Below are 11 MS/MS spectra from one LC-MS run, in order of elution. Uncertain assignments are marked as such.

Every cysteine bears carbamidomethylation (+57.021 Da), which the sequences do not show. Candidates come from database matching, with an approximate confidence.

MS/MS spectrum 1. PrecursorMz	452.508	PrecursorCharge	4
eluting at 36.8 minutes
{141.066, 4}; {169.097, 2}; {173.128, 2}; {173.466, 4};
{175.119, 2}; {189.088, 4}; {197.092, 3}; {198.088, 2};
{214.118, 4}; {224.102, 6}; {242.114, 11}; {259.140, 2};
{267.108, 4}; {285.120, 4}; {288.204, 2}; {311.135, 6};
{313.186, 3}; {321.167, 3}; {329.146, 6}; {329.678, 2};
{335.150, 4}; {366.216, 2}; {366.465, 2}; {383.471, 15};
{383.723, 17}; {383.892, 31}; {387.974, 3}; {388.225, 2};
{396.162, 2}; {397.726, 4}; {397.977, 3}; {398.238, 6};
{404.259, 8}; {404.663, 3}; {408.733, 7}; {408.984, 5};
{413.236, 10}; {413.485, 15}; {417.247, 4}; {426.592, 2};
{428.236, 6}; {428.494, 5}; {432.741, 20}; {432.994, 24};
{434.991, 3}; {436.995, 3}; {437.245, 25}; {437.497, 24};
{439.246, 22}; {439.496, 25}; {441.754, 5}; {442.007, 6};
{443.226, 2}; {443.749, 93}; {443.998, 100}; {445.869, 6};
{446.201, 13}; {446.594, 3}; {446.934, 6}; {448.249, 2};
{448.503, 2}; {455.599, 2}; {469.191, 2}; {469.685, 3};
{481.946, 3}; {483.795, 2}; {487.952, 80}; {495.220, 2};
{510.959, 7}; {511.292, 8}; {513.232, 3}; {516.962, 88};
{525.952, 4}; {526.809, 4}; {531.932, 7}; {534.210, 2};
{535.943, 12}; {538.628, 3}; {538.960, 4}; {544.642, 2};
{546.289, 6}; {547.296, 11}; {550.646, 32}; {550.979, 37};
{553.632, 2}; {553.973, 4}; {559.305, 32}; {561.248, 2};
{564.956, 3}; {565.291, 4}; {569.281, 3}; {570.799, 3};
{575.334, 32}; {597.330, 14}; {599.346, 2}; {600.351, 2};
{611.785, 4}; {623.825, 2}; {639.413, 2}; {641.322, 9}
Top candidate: R[Deamidated]TSPSKPSSAPALKPGPK (high, 90%)
Share of listed intensity explained: 38%
Species: Mus musculus
Residues whose order the peaks leave open: S8-A10, P11-A12, L13-K14, P15-K18
Fragment assignments: 398.24 is y4 | 639.41 is y6 | 404.26 is y8++ | 526.81 is y11++ | 575.33 is y12++ | 383.89 is y12+++ | 426.59 is y13+++ | 455.60 is y14+++ | 487.95 is y15+++ | 366.22 is y15++++ | 516.96 is y16+++ | 387.97 is y16++++ | 550.65 is y17+++ | 413.24 is y17++++ | 259.14 is b2 | 443.23 is b4 | 329.68 is b6++ | 242.11 is b2-NH3 | 329.15 is b3-NH3 | 513.23 is b5-NH3 | 641.32 is b6-NH3 | 321.17 is b6-NH3++ | 448.25 is precursor-NH3++++ | 313.19 is int. PSK | 366.47 is y15++++ isotope | 388.23 is y16++++ isotope | 413.49 is y17++++ isotope | 448.50 is precursor-NH3++++ isotope | 550.98 is y17+++ isotope

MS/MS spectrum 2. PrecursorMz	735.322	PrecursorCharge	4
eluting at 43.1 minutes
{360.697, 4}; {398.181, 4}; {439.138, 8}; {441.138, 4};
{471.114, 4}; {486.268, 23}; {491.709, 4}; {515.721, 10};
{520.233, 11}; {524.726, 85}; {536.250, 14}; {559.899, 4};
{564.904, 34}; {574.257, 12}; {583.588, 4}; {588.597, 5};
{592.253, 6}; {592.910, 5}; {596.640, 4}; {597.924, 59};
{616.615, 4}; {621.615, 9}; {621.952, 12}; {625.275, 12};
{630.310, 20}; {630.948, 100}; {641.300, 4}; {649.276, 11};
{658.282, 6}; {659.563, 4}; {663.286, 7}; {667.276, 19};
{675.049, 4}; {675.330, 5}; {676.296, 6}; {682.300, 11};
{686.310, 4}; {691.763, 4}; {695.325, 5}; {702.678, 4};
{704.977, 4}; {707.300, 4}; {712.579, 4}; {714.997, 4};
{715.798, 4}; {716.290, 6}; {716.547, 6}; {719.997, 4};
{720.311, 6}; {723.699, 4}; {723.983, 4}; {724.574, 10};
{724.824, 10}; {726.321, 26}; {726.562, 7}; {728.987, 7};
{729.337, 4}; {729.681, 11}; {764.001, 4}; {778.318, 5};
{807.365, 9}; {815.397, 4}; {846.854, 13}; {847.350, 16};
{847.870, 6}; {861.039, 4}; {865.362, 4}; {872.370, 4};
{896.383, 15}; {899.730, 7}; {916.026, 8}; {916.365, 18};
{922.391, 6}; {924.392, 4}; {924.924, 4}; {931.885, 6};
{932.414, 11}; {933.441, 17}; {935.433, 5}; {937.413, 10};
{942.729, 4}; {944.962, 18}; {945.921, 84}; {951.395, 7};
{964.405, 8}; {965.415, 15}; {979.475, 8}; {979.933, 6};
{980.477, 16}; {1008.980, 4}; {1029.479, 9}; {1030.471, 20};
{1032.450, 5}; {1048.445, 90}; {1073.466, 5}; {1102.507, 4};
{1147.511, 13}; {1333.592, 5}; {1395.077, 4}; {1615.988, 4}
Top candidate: no reliable match

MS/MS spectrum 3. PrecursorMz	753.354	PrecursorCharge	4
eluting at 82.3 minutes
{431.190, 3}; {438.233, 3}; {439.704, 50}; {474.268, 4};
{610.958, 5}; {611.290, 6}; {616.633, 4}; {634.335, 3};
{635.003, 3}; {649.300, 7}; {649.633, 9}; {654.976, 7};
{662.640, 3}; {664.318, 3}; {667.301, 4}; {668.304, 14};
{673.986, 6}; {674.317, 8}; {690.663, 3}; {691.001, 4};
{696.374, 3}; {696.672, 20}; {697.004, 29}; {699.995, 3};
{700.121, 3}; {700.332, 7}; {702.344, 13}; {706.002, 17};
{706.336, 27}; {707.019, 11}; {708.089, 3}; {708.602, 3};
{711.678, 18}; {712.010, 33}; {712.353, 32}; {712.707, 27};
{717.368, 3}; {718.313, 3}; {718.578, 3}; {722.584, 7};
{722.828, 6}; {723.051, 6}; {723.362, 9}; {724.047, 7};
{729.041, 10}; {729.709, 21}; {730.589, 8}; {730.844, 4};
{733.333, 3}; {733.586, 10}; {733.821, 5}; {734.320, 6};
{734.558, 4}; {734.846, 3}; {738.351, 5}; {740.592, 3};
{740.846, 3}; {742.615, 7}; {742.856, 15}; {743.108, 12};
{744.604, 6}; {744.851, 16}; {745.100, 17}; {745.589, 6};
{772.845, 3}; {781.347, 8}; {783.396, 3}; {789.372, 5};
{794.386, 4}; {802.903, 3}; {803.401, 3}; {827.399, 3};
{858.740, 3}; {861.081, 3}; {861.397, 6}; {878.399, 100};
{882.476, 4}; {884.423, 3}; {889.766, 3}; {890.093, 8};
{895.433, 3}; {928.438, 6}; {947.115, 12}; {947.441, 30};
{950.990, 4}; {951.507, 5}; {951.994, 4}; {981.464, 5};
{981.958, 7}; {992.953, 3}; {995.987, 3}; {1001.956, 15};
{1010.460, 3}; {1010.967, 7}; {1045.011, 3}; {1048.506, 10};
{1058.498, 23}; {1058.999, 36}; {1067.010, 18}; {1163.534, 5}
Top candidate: K[Carbamyl]GDSTLPMNRNPLHNEDGLPNNDQYK (very low, 35%)
Fragment assignments: 438.23 is y3 | 667.30 is y5 | 781.35 is y6 | 878.40 is y7 | 439.70 is y7++ | 1048.51 is y9 | 1163.53 is y10 | 789.37 is y20+++ | 889.77 is y23+++ | 947.12 is y25+++ | 431.19 is b4 | 802.90 is b14++ | 616.63 is b16+++ | 981.96 is b17++ | 654.98 is b17+++ | 1010.46 is b18++ | 673.99 is b18+++ | 1067.01 is b19++ | 711.68 is b19+++ | 649.30 is y5-H2O | 794.39 is b14-NH3++ | 1001.96 is b18-NH3++ | 1058.50 is b19-NH3++ | 674.32 is b18+++ isotope | 712.01 is b19+++ isotope | 803.40 is b14++ isotope | 890.09 is y23+++ isotope | 947.44 is y25+++ isotope | 1010.97 is b18++ isotope | 1059.00 is b19-NH3++ isotope

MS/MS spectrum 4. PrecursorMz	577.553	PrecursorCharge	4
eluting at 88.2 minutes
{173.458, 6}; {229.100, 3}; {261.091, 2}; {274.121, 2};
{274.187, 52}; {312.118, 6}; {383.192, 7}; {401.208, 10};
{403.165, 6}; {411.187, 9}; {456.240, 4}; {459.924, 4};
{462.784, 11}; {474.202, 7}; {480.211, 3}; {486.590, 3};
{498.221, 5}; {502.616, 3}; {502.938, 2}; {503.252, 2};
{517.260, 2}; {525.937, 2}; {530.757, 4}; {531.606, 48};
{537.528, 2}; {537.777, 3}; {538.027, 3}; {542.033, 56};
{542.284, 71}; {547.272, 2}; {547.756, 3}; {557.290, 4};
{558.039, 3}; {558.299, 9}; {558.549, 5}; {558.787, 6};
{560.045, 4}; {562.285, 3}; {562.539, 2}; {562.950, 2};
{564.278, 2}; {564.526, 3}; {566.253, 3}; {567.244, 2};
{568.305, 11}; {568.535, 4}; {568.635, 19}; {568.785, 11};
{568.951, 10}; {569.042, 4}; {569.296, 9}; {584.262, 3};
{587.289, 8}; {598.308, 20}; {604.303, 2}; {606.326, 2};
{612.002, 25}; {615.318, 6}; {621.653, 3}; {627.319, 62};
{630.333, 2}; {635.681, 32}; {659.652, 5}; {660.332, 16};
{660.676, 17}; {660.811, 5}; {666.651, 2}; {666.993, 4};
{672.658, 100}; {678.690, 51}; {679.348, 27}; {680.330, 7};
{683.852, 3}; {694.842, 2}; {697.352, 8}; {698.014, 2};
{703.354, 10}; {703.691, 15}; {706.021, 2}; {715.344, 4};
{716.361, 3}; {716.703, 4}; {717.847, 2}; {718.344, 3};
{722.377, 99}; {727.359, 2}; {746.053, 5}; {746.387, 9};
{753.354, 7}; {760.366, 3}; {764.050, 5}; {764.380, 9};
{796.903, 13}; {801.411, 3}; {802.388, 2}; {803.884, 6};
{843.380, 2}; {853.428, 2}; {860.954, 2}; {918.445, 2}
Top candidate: unassigned

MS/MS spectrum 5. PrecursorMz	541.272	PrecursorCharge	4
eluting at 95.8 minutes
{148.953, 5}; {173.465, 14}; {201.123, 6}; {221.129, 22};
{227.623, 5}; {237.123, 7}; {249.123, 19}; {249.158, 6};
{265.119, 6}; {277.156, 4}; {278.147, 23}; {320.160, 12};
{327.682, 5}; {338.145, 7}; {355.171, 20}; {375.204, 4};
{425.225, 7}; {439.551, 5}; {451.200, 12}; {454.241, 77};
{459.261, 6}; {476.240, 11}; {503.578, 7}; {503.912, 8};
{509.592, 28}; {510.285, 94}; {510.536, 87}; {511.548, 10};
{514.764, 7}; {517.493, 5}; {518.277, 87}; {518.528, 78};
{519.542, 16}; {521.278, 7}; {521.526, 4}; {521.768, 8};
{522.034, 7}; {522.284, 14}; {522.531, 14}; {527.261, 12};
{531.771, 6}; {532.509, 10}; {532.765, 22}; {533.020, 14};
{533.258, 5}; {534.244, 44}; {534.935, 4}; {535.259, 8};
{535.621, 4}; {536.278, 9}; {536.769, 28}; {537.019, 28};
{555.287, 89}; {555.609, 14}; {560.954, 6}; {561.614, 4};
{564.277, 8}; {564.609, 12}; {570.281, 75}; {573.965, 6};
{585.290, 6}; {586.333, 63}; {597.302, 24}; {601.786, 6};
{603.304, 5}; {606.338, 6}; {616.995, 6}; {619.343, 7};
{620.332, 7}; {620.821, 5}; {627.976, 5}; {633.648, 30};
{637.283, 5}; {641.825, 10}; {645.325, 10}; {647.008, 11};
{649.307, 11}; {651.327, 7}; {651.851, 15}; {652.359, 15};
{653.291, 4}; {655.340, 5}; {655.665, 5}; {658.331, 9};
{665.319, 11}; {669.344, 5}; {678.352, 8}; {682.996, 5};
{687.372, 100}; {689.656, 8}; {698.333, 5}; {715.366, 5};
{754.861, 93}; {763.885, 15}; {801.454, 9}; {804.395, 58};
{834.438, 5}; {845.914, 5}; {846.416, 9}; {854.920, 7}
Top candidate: LMDLLDRHVEDGNVTVQHA (moderate, 70%)
Fragment assignments: 355.17 is y3 | 454.24 is y4 | 227.62 is y4++ | 555.29 is y5 | 278.15 is y5++ | 327.68 is y6++ | 754.86 is b13++ | 503.58 is b13+++ | 804.40 is b14++ | 854.92 is b15++ | 570.28 is b15+++ | 603.30 is b16+++ | 338.15 is y3-NH3 | 845.91 is b15-H2O++ | 536.77 is precursor-H2O++++ | 537.02 is precursor-NH3++++ | 503.91 is b13+++ isotope | 846.42 is b15-H2O++ isotope

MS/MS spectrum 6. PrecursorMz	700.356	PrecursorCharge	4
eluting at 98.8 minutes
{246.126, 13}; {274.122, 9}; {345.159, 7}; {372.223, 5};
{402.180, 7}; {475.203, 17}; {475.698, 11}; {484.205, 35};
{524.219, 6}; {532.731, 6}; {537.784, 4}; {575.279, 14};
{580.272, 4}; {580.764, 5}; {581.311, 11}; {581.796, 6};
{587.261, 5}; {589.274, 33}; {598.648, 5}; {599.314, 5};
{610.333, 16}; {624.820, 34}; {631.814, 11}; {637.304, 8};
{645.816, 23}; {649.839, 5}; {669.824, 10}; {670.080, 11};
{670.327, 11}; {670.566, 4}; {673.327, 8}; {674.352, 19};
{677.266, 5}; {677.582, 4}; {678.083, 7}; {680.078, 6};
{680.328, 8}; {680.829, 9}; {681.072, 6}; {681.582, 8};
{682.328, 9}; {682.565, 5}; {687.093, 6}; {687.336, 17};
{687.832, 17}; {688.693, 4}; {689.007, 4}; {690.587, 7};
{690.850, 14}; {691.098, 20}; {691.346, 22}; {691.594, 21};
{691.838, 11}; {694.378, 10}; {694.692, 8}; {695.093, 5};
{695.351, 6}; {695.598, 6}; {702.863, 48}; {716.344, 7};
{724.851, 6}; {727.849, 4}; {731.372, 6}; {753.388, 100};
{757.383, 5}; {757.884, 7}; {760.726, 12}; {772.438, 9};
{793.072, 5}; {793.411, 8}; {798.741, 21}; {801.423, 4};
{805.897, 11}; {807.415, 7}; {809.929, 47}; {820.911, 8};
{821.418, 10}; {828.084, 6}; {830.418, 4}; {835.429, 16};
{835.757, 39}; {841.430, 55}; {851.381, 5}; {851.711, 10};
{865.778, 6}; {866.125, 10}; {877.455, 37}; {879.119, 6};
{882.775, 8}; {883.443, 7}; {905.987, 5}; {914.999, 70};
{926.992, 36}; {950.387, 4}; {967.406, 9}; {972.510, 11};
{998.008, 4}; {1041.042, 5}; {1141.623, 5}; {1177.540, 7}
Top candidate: ALQSMAAMSSAQIVSATAFHSKM[Oxidation]ALAR picked at isotope +3 (low, 40%)
Fragment assignments: 624.82 is y11++ | 753.39 is y14++ | 809.93 is y15++ | 673.33 is b7 | 801.42 is y15-NH3++ | 695.09 is precursor-H2O++++

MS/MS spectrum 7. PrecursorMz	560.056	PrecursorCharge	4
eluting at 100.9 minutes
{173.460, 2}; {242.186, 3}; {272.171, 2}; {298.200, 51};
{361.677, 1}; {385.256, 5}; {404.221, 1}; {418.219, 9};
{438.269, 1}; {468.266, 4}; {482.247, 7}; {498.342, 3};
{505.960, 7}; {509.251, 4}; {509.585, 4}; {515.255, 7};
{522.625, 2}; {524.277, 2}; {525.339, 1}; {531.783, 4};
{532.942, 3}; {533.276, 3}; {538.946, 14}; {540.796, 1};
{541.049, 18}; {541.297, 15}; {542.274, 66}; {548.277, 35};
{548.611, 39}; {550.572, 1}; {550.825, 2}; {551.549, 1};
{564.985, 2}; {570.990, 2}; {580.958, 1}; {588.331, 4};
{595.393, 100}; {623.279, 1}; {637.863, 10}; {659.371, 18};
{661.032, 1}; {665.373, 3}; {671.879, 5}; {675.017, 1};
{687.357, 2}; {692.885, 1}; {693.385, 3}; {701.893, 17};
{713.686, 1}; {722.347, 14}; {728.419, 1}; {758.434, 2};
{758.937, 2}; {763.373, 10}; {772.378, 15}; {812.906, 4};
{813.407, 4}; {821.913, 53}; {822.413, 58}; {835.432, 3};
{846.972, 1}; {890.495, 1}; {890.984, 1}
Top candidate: IHAGDEVIQVN[Deamidated]HQTVPLIPR (moderate, 80%) or IHAGDEVIQVNHQ[Deamidated]TVPLIPR (very low, 15%)
Same sequence; the site is what is uncertain.
Fragment assignments (best match): 272.17 is y2 | 385.26 is y3 | 498.34 is y4 | 595.39 is y5 | 298.20 is y5++ | 588.33 is y10++ | 637.86 is y11++ | 701.89 is y12++ | 468.27 is y12+++ | 758.43 is y13++ | 505.96 is y13+++ | 623.28 is b6 | 722.35 is b7 | 361.68 is b7++ | 835.43 is b8 | 418.22 is b8++ | 482.25 is b9++ | 531.78 is b10++ | 772.38 is b14++ | 515.26 is b14+++ | 821.91 is b15++ | 548.28 is b15+++ | 692.89 is y12-H2O++ | 693.39 is y12-NH3++ | 763.37 is b14-H2O++ | 812.91 is b15-H2O++ | 813.41 is b15-NH3++ | 548.61 is b15+++ isotope | 758.94 is y13++ isotope | 822.41 is b15++ isotope

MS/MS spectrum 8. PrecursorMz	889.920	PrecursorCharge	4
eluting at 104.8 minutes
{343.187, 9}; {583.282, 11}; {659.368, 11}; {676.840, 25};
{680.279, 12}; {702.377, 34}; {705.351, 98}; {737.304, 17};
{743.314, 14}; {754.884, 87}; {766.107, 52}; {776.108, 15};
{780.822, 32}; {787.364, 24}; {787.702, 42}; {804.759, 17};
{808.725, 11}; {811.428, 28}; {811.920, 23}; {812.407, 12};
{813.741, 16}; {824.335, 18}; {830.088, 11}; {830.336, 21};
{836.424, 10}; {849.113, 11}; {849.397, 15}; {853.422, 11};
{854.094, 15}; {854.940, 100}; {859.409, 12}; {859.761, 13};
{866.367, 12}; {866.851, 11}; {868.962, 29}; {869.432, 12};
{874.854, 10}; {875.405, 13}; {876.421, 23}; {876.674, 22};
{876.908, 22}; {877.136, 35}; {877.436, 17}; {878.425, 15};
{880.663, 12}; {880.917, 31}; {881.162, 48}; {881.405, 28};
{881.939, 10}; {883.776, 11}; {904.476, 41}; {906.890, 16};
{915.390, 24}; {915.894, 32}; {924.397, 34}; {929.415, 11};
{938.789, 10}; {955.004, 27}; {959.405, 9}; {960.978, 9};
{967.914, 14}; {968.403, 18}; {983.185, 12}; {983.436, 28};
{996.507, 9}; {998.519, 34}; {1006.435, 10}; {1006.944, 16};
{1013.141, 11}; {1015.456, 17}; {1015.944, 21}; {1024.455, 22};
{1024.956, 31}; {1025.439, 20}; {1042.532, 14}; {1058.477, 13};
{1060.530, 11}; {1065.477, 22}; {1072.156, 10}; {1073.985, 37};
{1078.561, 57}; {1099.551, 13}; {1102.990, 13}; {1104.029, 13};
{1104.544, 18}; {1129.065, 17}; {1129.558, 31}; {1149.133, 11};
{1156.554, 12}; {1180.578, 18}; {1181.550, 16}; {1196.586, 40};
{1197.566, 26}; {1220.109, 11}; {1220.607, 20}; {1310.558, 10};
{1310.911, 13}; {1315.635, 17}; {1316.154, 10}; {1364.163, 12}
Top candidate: RWPLM[Oxidation]NDEGEDNSSTVSIVGRPVAVSCSYTGR picked at isotope +1 (very high, 98%)
Share of listed intensity explained: 48%
Species: Mus musculus
Residues whose order the peaks leave open: R1-W2, P3-D7, G9-E10, P22-A24, S28-R32
Fragment assignments: 583.28 is y5 | 743.31 is y6 | 830.34 is y7 | 1196.59 is y11 | 676.84 is y12++ | 705.35 is y13++ | 754.88 is y14++ | 811.43 is y15++ | 854.94 is y16++ | 904.48 is y17++ | 955.00 is y18++ | 998.52 is y19++ | 1156.55 is y22++ | 343.19 is b2 | 929.42 is b7 | 1058.48 is b8 | 680.28 is b11++ | 737.30 is b12++ | 780.82 is b13++ | 824.34 is b14++ | 874.85 is b15++ | 924.40 is b16++ | 967.91 is b17++ | 1024.46 is b18++ | 1073.99 is b19++ | 787.36 is b21+++ | 876.42 is b24+++ | 983.44 is y9-NH3 | 915.39 is b16-H2O++ | 915.89 is b16-NH3++ | 959.41 is b17-NH3++ | 1015.46 is b18-H2O++ | 1015.94 is b18-NH3++ | 1065.48 is b19-NH3++ | 787.70 is b21+++ isotope | 1024.96 is b18++ isotope

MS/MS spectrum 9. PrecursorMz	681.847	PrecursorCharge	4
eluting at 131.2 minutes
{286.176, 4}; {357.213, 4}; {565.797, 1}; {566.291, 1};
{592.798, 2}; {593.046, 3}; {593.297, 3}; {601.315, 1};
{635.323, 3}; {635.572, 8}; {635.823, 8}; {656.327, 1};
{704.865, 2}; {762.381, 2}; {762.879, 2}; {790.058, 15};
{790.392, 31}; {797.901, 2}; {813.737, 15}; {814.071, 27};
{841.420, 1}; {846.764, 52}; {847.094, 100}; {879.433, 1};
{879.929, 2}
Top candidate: SVVAPVREEYADFKPFEQAWEVK (high, 90%)
Share of listed intensity explained: 98%
Species: Mus musculus
Residues whose order the peaks leave open: S1-V2, P5-E9, F13-K23
Fragment assignments: 704.87 is y11++ | 762.38 is y12++ | 797.90 is y13++ | 879.43 is y14++ | 790.06 is y19+++ | 813.74 is y20+++ | 846.76 is y21+++ | 635.32 is y21++++ | 286.18 is b3 | 357.21 is b4 | 565.80 is b10++ | 601.32 is b11++ | 592.80 is b11-NH3++ | 593.30 is b11-NH3++ isotope | 635.57 is y21++++ isotope | 635.82 is y21++++ 2nd isotope | 762.88 is y12++ isotope | 790.39 is y19+++ isotope | 814.07 is y20+++ isotope | 847.09 is y21+++ isotope | 879.93 is y14++ isotope

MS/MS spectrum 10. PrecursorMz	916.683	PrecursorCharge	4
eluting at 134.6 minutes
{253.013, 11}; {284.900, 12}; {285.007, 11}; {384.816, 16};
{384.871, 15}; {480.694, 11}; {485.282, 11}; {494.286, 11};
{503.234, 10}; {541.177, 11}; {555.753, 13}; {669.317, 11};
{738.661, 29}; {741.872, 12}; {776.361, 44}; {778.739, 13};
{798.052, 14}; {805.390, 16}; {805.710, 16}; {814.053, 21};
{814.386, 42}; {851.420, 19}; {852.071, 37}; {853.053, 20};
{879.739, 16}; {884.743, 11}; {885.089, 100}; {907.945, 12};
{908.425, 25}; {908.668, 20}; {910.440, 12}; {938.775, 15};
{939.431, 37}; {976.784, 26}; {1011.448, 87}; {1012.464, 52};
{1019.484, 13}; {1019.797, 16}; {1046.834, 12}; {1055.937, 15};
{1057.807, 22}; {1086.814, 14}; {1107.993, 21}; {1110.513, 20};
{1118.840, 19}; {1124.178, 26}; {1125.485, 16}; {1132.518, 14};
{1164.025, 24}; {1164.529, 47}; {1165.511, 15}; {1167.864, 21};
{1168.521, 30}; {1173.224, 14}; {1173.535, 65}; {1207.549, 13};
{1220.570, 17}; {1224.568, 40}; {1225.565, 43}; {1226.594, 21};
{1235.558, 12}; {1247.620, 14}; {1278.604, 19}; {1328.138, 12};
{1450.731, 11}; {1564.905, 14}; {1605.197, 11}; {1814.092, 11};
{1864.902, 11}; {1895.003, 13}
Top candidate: unassigned

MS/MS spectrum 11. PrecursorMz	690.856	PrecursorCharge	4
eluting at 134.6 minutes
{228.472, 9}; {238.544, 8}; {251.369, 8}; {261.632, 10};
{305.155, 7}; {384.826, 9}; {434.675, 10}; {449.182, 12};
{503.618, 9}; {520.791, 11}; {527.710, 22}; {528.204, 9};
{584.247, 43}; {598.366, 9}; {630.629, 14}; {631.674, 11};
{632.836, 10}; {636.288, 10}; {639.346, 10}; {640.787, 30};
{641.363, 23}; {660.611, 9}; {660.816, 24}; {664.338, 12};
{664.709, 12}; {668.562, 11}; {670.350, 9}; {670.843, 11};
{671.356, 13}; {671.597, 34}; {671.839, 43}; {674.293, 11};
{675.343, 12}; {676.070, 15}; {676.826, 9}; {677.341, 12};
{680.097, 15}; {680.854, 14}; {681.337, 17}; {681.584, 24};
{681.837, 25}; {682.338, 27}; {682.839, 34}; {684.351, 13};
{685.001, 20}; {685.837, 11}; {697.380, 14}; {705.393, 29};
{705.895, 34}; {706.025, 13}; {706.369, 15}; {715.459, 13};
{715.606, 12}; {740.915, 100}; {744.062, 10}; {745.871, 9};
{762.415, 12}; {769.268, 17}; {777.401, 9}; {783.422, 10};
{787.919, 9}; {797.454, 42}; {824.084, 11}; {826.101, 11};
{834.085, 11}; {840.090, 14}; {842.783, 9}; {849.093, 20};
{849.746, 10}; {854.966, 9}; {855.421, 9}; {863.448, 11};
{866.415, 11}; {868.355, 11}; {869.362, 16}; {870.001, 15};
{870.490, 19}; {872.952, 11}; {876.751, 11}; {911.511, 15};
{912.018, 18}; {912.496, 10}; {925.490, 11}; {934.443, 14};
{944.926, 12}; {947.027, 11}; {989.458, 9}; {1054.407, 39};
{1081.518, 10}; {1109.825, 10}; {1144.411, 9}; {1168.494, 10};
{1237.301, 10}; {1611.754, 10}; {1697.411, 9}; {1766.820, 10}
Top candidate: unknown

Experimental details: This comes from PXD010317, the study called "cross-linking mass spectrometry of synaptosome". Sample from Mus musculus. Cross-linking mass spectrometry with the MS-cleavable cross-linker DSSO was used to map protein-protein interactions and complex architecture in synaptosome and microsome fractions from mouse hippocampus and cerebellum. Each preparation was fractionated by strong cation exchange and the later, higher-charged fractions were analysed by LC-MS. Synaptosomes/microsomes isolated by sucrose-gradient centrifugation, cross-linked with 1 mM DSSO, reduced, alkylated, Lys-C/trypsin digested, SCX fractionated; C18 reversed-phase LC on Orbitrap with CID-MS2-MS3-ETD-MS2 acquisition. Sample conditions: run type: fraction series; strain: C57BL/6; material: hippocampus; extract: synaptosome fraction; treatment: DSSO cross-linking; fraction: SCX fraction 17. Protease used: trypsin. Fragment spectra were generated by CID and measured on LTQ Orbitrap Elite.